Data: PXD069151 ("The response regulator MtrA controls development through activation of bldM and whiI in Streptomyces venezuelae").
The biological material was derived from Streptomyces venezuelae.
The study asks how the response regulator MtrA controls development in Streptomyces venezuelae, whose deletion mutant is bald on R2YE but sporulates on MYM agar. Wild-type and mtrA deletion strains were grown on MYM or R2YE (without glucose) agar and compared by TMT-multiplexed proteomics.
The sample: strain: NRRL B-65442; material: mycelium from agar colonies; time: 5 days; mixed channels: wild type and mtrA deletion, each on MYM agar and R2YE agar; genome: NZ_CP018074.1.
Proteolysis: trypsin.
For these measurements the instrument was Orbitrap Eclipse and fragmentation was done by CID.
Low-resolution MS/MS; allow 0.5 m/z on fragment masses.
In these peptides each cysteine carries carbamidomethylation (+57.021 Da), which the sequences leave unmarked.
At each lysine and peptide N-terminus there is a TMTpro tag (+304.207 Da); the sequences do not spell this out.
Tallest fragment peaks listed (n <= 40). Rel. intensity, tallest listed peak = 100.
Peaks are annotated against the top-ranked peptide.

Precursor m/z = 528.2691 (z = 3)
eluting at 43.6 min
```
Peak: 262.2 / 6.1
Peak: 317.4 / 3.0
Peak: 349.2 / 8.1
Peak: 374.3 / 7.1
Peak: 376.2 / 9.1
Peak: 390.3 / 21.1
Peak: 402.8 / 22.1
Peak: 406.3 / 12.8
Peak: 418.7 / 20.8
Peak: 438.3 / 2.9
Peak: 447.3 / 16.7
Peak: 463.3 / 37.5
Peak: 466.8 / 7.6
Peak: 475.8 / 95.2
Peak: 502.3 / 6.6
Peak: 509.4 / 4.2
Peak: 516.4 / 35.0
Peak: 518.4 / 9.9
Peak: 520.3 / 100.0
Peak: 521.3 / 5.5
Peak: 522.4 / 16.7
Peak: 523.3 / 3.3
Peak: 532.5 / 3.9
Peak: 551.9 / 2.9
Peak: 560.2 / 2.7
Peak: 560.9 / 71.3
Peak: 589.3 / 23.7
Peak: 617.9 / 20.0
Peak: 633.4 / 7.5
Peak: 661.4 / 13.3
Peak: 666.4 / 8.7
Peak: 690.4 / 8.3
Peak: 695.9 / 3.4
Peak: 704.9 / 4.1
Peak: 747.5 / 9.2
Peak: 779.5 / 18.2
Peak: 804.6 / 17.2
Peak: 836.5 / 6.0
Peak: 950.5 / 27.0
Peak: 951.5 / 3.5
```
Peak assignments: 262.2 (y2), 349.2 (y3), 406.3 (y4), 463.3 (y5), 520.3 (y6), 633.4 (y7), 317.4 (y7^2+), 690.4 (y8), 747.5 (y9), 374.3 (y9^2+), 804.6 (y10), 402.8 (y10^2+), 666.4 (b4), 779.5 (b5), 390.3 (b5^2+), 836.5 (b6), 418.7 (b6^2+), 447.3 (b7^2+), 950.5 (b8), 475.8 (b8^2+), 532.5 (b9^2+), 560.9 (b10^2+), 589.3 (b11^2+), 617.9 (b12^2+), 661.4 (b13^2+), 704.9 (b14^2+), 502.3 (y6-H2O), 438.3 (b7-H2O^2+), 466.8 (b8-H2O^2+), 551.9 (b10-H2O^2+), 695.9 (b14-H2O^2+), 522.4 (precursor-H2O^3+), 521.3 (y6 iso1), 951.5 (b8 iso1)
Proposed peptide: GSCGIGGGIGGGSSR, 0.99
Chemical formula: C56[13C]7H108N20[15N]2O23S | Intensity explained: 91% | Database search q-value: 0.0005 | Precursor neutral mass: 1581.785 Da | Residues the ladder does not order: G1-G4